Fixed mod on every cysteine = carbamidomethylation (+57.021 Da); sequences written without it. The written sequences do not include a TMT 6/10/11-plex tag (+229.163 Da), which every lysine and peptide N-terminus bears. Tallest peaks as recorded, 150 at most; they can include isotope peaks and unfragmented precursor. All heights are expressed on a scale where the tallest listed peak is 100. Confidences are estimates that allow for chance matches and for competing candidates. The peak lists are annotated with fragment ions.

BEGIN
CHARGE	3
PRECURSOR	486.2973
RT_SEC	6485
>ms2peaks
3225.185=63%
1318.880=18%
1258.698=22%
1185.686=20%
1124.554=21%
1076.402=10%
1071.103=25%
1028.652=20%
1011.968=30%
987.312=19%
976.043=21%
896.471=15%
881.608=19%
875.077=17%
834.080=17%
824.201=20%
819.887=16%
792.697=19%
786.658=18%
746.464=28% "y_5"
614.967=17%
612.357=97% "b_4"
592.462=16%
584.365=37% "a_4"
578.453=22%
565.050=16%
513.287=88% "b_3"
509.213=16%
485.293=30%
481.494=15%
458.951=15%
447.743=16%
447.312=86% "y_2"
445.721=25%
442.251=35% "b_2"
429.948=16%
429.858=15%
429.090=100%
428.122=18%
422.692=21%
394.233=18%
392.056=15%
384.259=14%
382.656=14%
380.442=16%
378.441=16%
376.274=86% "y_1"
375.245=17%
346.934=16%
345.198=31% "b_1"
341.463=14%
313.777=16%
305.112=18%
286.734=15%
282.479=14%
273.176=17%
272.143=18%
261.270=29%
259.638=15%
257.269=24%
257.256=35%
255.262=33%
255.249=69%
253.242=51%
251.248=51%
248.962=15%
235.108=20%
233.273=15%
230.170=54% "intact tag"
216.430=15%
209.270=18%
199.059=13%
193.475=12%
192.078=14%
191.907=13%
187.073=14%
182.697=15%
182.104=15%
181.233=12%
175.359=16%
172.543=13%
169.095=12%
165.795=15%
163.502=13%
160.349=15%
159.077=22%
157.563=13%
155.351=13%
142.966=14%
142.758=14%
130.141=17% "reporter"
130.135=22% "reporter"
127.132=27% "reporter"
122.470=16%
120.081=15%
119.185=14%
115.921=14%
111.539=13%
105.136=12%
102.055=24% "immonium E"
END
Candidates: {"DPAVVGELAK": 0.99}
Formula: C60[13C]8H115N13[15N]2O19 | Mass error: -0.1 ppm | Intensity explained: 27% | Cleavages seen: 7 of 9 | From protein: Succinate--CoA ligase [GDP-forming] subunit beta, mitochondrial (SUCLG2, A0A3Q2C7K3) | Protein's organism: Cyprinodon variegatus | Measured neutral mass: 1455.870 Da | Order taken from the database: G6-L8

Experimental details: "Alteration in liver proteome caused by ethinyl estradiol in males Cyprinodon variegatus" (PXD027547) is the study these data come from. Organism of origin: Cyprinodon variegatus. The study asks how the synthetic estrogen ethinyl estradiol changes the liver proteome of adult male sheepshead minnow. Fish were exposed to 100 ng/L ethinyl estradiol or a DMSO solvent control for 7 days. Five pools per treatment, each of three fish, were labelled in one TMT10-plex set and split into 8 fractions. Recorded for this sample: run type: fraction series; material: liver; sex: male; TMT mix: 5 ethinyl estradiol 100 ng/L pools and 5 solvent control (DMSO) pools; time: 7 days exposure. The digestion used trypsin. The mass spectrometer was LTQ Orbitrap Elite.